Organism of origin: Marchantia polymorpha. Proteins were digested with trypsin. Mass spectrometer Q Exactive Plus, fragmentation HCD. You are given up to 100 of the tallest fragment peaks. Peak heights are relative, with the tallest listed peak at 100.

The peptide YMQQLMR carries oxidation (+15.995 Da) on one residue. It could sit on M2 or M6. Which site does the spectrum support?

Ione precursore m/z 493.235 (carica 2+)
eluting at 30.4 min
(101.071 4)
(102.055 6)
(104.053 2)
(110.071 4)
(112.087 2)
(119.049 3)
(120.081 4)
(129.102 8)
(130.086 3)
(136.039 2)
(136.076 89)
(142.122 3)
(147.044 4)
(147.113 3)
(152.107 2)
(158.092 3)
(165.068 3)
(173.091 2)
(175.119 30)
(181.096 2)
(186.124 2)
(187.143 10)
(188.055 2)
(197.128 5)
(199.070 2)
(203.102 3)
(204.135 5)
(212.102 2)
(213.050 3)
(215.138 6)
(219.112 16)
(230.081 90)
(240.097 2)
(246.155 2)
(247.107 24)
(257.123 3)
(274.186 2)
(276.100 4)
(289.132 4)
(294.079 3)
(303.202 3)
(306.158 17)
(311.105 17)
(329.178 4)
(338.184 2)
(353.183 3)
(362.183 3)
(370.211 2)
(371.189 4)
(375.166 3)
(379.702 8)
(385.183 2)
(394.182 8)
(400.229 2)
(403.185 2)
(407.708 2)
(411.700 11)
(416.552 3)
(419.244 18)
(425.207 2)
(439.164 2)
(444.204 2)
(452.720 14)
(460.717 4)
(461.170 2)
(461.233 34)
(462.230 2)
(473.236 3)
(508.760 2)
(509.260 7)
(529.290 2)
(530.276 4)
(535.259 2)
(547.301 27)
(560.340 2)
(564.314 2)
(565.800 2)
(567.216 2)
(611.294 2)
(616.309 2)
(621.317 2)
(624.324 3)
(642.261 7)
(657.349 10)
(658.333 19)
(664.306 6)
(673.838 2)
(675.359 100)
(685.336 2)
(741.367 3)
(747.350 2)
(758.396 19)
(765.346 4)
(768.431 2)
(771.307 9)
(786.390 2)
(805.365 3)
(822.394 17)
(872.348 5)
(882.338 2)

Judged by y3 at 419.244, y4 at 547.301 and y5 at 675.359, the fit is to M2 and not to M6. The site is M2, and the peptide is written YM[+15.9949]QQLMR.

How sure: very high, 99%
Labelled peaks: 101.071 immonium Q; 104.053 immonium M; 112.087 immonium R-NH3; 136.076 immonium Y; 158.092 y1-NH3; 175.119 y1; 247.107 b2-CH4SO; 257.123 internal QQ; 276.100 internal M[+15.9949]Q; 289.132 y2-NH3; 306.158 y2; 311.105 b2; 338.184 y5^2; 370.211 internal QQL; 375.166 b3-CH4SO; 379.702 y6-CH4SO^2; 403.185 y6-NH3^2; 411.700 y6^2; 419.244 y3; 439.164 b3; 461.233 precursor-CH4SO^2; 529.290 y4-H2O; 530.276 y4-NH3; 547.301 y4; 567.216 b4; 616.309 b5-CH4SO; 658.333 y5-NH3; 675.359 y5; 747.350 b6-CH4SO; 758.396 y6-CH4SO; 805.365 y6-NH3; 822.394 y6